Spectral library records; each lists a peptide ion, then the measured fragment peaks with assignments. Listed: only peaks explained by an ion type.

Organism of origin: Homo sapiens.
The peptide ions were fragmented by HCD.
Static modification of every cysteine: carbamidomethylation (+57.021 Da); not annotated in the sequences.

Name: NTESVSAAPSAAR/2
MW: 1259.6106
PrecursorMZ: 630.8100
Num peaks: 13
188.101 4 a2+
198.087 4 b2-H2O+
199.070 4 b2-NH3+
216.097 23 b2+
327.128 5 b3-H2O+
414.158 7 b4-H2O+
501.276 26 y5+
572.308 26 y6+
643.350 20 y7+
730.382 100 y8+
829.448 19 y9+
916.487 39 y10+
1045.517 20 y11+
Confidence: 99%

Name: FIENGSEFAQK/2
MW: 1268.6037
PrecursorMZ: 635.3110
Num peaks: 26
102.055 2 imm E
120.081 78 imm F
129.102 4 y1-H2O+
130.086 4 y1-NH3+
147.113 7 y1+
200.103 3 internal AQ
215.139 4 internal IE-CO
233.165 100 a2+
243.134 4 internal IE
257.161 4 y2-H2O+
258.145 7 y2-NH3+
261.160 18 b2+
275.172 7 y2+
346.209 13 y3+
390.203 3 b3+
493.277 16 y4+
622.320 7 y5+
709.353 6 y6+
766.374 17 y7+
863.394 5 y8-NH3+
880.417 25 y8+
991.448 17 y9-H2O+
992.439 14 y9-NH3+
995.457 6 b9+
1009.459 53 y9+
1122.538 4 y10+
Confidence: 99%

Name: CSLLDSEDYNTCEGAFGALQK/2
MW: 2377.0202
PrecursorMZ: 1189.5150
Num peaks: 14
258.145 19 y2-NH3+
275.170 22 y2+
388.255 52 y3+
447.137 17 internal DSED
516.317 100 y5+
663.382 90 y6+
791.444 67 y8+
920.485 28 y9+
1080.508 58 y10+
1181.569 67 y11+
1278.596 27 y12-NH3+
1295.625 92 y12+
1458.679 49 y13+
1573.696 71 y14+
Confidence: 99%

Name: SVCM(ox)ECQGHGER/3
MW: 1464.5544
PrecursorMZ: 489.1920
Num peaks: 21
159.113 100 a2+
175.120 15 y1+
187.108 17 b2+
308.075 15 internal CM(ox)
361.183 33 y3+
427.160 33 y10+++
477.694 11 y8-H2O++
478.200 11 y8-H2O++ isotope
486.703 14 y8++
498.245 12 y4+
528.224 11 y9-CH4SO++
528.726 11 y9-CH4SO++ isotope
555.265 29 y5+
560.224 16 y9++
608.233 35 y10-CH4SO++
631.227 12 y10-H2O++
631.727 15 y10-NH3++
640.237 47 y10++
683.326 12 y6+
843.357 19 y7+
972.397 24 y8+
Confidence: 99%

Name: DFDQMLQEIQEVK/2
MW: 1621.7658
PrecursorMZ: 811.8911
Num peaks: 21
120.081 40 imm F
129.102 11 y1-H2O+
130.086 11 y1-NH3+
147.113 18 y1+
235.108 100 a2+
244.093 37 internal DQ
246.181 10 y2+
263.103 65 b2+
357.175 9 internal QEV
371.193 20 internal LQE
378.129 20 b3+
486.259 14 y4-NH3+
503.283 39 y4+
506.186 16 b4+
616.367 41 y5+
637.228 22 b5+
745.405 22 y6+
856.436 39 y7-NH3+
873.464 72 y7+
986.552 96 y8+
1117.590 46 y9+
Confidence: 99%